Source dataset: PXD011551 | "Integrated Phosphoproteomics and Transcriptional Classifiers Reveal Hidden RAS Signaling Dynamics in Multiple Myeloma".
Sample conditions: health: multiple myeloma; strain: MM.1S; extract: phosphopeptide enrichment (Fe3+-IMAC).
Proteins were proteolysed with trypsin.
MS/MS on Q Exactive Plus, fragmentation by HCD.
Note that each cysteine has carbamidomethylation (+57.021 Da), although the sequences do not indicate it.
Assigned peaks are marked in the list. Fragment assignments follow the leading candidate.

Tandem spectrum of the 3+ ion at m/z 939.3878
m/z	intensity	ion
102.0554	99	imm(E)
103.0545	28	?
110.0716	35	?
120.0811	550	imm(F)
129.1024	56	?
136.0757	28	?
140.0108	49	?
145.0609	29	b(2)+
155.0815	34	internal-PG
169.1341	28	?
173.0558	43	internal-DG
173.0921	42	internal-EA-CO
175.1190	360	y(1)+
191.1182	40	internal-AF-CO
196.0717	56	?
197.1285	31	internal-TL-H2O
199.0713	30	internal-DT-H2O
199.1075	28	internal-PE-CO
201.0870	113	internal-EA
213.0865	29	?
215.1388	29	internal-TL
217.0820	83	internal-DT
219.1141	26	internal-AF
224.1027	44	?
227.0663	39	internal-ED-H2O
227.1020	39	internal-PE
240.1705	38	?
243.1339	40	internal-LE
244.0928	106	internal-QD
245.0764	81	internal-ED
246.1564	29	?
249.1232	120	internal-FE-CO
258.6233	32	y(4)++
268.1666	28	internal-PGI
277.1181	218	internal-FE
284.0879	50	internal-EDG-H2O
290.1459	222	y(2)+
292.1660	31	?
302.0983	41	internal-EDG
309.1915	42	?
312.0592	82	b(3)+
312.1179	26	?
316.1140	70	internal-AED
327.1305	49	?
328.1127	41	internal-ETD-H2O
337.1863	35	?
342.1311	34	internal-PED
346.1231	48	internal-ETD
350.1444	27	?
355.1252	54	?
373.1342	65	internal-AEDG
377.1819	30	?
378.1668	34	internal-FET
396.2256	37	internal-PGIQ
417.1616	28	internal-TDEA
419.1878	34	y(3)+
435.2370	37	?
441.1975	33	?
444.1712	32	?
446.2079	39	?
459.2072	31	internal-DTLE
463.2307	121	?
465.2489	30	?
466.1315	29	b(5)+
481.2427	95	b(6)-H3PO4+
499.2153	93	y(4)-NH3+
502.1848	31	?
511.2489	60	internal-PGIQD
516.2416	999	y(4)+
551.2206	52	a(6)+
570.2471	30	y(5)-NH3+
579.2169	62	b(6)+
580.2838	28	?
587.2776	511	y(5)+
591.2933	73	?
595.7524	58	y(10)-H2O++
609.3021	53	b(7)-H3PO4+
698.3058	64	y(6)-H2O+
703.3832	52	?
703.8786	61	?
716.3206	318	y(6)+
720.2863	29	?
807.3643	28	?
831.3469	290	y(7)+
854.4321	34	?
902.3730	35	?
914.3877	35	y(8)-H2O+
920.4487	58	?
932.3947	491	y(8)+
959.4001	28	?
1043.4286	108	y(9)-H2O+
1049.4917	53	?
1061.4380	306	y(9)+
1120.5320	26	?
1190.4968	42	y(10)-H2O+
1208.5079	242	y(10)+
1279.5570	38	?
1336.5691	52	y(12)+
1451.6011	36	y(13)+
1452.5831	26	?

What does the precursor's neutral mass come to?
2815.142 Da, found by subtracting 1.00728 from the m/z and multiplying the difference by 3.

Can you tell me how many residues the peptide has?
Length: 26 residues.

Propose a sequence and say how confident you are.
GSS[Phospho]PGIQDTLEAEDGAFETDEAPEDR
Confidence: fairly confident, 95%
Other candidates: GS[Phospho]SPGIQDTLEAEDGAFETDEAPEDR - doubtful, 5%
Same sequence; the site is what is uncertain.

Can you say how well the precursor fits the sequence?
The mass error is +2.5 ppm, as the calculated m/z is 939.3855.

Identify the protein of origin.
WD repeat-containing protein 3 (WDR3, Q9UNX4), residues 239 to 264.

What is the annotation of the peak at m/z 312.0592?
m/z 312.0592 = b(3)+; the first 3 residues (GSS), charge 1+.